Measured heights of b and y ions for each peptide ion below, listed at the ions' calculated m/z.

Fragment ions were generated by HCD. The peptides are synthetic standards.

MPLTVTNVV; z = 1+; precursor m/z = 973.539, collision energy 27
mass:229.101; ab:0.022; id:b2 | mass:342.185; ab:0.093; id:b3 | mass:432.245; ab:0.049; id:y4 | mass:443.232; ab:0.272; id:b4 | mass:531.314; ab:0.023; id:y5 |
mass:542.301; ab:0.388; id:b5 | mass:632.361; ab:0.082; id:y6 | mass:643.348; ab:0.281; id:b6 | mass:745.445; ab:0.022; id:y7 | mass:757.391; ab:0.427; id:b7 |
mass:842.498; ab:0.079; id:y8 | mass:856.460; ab:1.000; id:b8

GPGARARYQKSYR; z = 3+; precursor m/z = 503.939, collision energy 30
mass:155.081; ab:0.122; id:b2 | mass:175.119; ab:0.546; id:y1 | mass:333.693; ab:0.274; id:b7^2+ | mass:425.214; ab:0.221; id:y3 | mass:439.241; ab:0.121; id:b5 |
mass:479.254; ab:1.000; id:b9^2+ | mass:536.288; ab:0.251; id:y8^2+ | mass:553.309; ab:0.170; id:y4 | mass:668.349; ab:0.557; id:b12^2+ | mass:681.368; ab:0.156; id:y5 |
mass:844.431; ab:0.171; id:y6

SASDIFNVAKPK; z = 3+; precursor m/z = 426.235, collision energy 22
mass:147.113; ab:0.062; id:y1 | mass:159.076; ab:0.281; id:b2 | mass:244.166; ab:0.105; id:y2 | mass:361.135; ab:0.027; id:b4 | mass:372.261; ab:0.025; id:y3 |
mass:402.242; ab:0.035; id:y7^2+ | mass:443.298; ab:0.145; id:y4 | mass:458.784; ab:0.063; id:y8^2+ | mass:474.219; ab:0.045; id:b5 | mass:516.298; ab:0.132; id:y9^2+ |
mass:542.366; ab:0.046; id:y5 | mass:559.814; ab:1.000; id:y10^2+ | mass:595.332; ab:0.124; id:y11^2+ | mass:656.409; ab:0.061; id:y6 | mass:803.477; ab:0.060; id:y7

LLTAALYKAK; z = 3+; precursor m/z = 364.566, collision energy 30
mass:147.113; ab:0.247; id:y1 | mass:218.150; ab:0.309; id:y2 | mass:227.175; ab:0.204; id:b2 | mass:346.245; ab:0.342; id:y3 | mass:347.218; ab:0.168; id:y6^2+ |
mass:382.737; ab:0.136; id:y7^2+ | mass:433.261; ab:0.170; id:y8^2+ | mass:509.308; ab:0.629; id:y4 | mass:622.392; ab:0.461; id:y5 | mass:693.429; ab:1.000; id:y6 |
mass:764.466; ab:0.507; id:y7 | mass:865.514; ab:0.143; id:y8